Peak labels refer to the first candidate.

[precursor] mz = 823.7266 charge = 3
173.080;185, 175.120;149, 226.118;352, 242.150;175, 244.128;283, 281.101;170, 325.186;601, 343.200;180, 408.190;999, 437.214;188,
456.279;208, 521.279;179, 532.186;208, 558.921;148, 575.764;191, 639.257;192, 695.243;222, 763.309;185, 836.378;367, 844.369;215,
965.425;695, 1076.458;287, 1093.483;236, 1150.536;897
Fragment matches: {"408.190": "y3", "1150.536": "b9", "965.425": "y8", "325.186": "b3-H2O", "836.378": "y7", "226.118": "b2-H2O", "1076.458": "y9-NH3", "244.128": "b2", "1093.483": "y9", "456.279": "b4", "343.200": "b3", "521.279": "y4", "242.150": "int(IQ)"}
Putative IDs:
1. (cam)-VSVLC(cam)QENYLIQEGEEITC(cam)K: uncertain

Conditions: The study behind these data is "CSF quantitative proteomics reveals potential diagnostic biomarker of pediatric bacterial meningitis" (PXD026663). Material from Homo sapiens was analysed. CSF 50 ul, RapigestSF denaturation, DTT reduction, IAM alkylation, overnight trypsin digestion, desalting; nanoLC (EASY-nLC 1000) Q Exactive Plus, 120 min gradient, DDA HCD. Recorded for this sample: material: cerebrospinal fluid. Protein digestion was performed with trypsin. Charge deconvolution was applied to those fragments whose charge was readable.